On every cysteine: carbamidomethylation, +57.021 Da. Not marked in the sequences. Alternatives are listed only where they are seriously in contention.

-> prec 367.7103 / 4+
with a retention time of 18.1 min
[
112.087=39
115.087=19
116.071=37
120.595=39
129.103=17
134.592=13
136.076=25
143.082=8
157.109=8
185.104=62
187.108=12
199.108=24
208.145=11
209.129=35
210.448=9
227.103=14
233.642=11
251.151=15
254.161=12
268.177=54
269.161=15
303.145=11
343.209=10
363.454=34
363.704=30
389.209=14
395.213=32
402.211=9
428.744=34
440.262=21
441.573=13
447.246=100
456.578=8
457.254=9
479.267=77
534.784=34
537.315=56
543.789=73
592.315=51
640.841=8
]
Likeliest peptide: KRPETYRPPRAP (0.99)
PTMs: none
Elemental formula: C65H106N22O17
Calculated monoisotopic mass: 1466.8106 Da
Share of listed intensity explained: 73%
Cleavages seen: 10 of 11
Order not shown by the fragments: Y6-R7
Annotation:
imm R-17 112.087
y1 116.071
b2-17(2+) 134.592
imm Y 136.076
y2 187.108
PE-28 internal 199.108
PE internal 227.103
RP internal 254.161
b2-17 268.177
y5(2+) 269.161
y3 343.209
prec-17(4+) 363.454
prec-17(4+) M+1 363.704
y10(3+) 395.213
y7(2+) 428.744
y4 440.262
y11(3+) 447.246
b7-18(2+) 457.254
y8(2+) 479.267
y9-18(2+) 534.784
y5 537.315
y9(2+) 543.789
y10(2+) 592.315

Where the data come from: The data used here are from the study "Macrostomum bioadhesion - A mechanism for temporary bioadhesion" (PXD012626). The sample was prepared from Macrostomum lignano. Experimental condition: strain: DV1; material: tail tissue; extract: deglycosylated. Protease used: Lys-N. Spectra were recorded on Q Exactive using HCD fragmentation.